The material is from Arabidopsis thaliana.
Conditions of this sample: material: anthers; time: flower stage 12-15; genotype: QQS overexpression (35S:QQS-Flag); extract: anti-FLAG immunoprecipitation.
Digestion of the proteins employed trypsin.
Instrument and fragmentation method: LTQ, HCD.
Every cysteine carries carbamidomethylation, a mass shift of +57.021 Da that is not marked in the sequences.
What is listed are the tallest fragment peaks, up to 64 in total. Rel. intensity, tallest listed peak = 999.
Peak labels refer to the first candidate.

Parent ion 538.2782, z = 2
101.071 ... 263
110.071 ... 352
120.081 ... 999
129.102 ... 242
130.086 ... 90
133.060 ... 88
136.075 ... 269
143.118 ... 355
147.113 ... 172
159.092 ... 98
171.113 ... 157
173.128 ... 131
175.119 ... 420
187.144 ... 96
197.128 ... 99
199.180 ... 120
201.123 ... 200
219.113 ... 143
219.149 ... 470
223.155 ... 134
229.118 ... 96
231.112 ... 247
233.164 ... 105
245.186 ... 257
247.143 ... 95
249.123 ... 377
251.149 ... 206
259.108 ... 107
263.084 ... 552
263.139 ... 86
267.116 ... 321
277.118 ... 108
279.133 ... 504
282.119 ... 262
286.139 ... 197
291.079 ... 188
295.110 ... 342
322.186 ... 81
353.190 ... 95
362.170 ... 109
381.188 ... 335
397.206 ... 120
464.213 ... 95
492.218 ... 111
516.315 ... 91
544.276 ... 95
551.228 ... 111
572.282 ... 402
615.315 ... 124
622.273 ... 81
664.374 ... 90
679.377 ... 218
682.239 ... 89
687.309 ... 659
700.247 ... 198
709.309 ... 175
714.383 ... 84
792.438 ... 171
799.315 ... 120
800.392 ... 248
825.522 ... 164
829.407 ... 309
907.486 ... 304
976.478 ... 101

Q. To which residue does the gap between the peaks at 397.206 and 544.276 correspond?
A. Gap 147.070: phenylalanine (F), residue mass 147.068.

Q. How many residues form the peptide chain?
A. It contains 9 residues.

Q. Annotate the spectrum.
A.
y1 +K	147.113
y3 +SY	397.206
y4 +F	544.276
y5 +A	615.315
y6 +V	714.383
y7 +D	829.407
y8 +F	976.478
b2 +VF	247.143
b3 +D	362.170
y1-H2O	129.102
y1-NH3	130.086
a2	219.149
DVA internal	286.139
imm(F)	120.081
imm(Y)	136.075

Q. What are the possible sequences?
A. VFDVAFSYK, probability 99%

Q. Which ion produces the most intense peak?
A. m/z 120.081 is identified as imm(F), representing the immonium ion of phenylalanine.

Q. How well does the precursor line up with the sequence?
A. The calculated m/z is 538.2766, so the error is +3.0 ppm.